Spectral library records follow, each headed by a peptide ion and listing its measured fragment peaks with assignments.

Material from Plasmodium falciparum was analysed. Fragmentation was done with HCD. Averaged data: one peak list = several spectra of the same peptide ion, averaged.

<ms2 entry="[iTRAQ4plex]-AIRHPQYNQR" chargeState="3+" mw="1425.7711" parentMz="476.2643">
<mz>110.071 126.091 129.102 136.076 145.109 156.077 158.092 163.119 173.518 175.119 188.151 198.124 216.146 226.119 235.119 243.169 251.150 286.151 289.189 291.215 297.701 301.200 311.699 329.230 341.229 346.259 360.226 394.687 400.194 402.247 403.201 410.257 415.742 417.222 424.255 442.325 443.309 457.338 462.725 468.306 470.589 470.924 485.332 492.292 505.785 562.808 577.369 580.285 605.364 606.322 606.825 622.391 626.838 633.330 633.833 641.843 642.343 643.392 691.317 708.342 788.368 805.395 942.454 981.502</mz>
<i>64.79 8.72 13.80 26.28 27.64 8.15 13.56 10.80 21.65 55.28 9.14 8.09 18.77 25.91 8.86 13.05 6.17 9.07 18.21 23.21 16.09 8.94 18.89 12.20 10.49 8.69 11.76 18.28 8.95 9.60 47.92 23.21 8.19 13.82 37.71 7.29 12.16 4.93 6.47 33.00 31.91 43.98 45.29 10.70 9.57 19.69 14.87 58.64 18.18 29.26 29.35 20.12 8.50 10.92 12.21 88.73 100.00 16.37 16.42 43.95 5.98 68.12 17.54 5.01</i>
<label>"H immonium" "" "" "Y immonium" "cleaved tag" "" "y(1)-NH3" "" "" "y(1)" "a(1)" "internal-PQ-CO" "b(1)" "internal-PQ" "internal-HP" "b(3)^2" "" "y(2)-NH3" "" "" "" "" "b(4)^2" "b(2)" "" "" "b(5)^2" "y(6)-NH3^2" "y(3)-NH3" "" "y(6)^2" "" "b(6)-NH3^2" "y(3)" "b(6)^2" "" "" "a(3)" "" "b(3)-NH3" "p-NH3^3" "p-NH3^3 13C" "b(3)" "" "b(7)^2" "b(8)^2" "" "y(4)" "b(4)-NH3" "y(9)^2" "y(9)^2 13C" "b(4)" "b(9)^2" "" "" "" "" "" "y(5)-NH3" "y(5)" "y(6)-NH3" "y(6)" "y(7)" ""</label>
</ms2>
Confidence in the match: 99%